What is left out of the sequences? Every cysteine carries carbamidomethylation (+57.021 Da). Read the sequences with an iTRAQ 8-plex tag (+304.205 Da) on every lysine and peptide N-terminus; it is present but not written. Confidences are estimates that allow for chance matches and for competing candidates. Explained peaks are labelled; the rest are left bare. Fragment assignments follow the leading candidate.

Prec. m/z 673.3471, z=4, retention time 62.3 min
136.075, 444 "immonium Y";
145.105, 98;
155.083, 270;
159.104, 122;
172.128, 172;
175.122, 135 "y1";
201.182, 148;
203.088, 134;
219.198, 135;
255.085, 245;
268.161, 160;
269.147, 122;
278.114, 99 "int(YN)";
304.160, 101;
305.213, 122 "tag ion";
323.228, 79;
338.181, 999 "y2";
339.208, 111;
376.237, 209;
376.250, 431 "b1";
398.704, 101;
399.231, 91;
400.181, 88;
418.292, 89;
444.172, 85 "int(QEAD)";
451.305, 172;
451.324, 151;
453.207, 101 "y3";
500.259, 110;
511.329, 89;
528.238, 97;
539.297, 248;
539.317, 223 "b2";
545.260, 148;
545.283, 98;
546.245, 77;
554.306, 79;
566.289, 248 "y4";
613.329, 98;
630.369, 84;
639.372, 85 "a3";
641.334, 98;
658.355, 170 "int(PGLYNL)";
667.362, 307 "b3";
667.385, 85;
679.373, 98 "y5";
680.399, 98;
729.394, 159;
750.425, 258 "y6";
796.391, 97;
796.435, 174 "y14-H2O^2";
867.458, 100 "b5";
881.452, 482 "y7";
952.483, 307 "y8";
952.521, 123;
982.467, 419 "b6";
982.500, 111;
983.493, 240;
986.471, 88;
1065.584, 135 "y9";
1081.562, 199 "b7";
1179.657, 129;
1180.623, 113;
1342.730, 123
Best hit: AYQEADVPGLYNLAMAIIDYR
Estimated confidence: 99%
Modified residues: only the fixed ones
Elemental formula: C115[13C]7H188N29[15N]O36S
Mass error: -5.0 ppm
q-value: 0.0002
Observed mass: 2689.359 Da
Order taken from the database: E4-A5, P8-N12

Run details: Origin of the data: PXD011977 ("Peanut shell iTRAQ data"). Source species: Arachis hypogaea. Experimental condition: run type: fraction series; material: shell; extract: high-pH reversed-phase peptide fraction; itraq channels: mixed treatment conditions. The digestion used trypsin. Instrument of acquisition: TripleTOF 5600.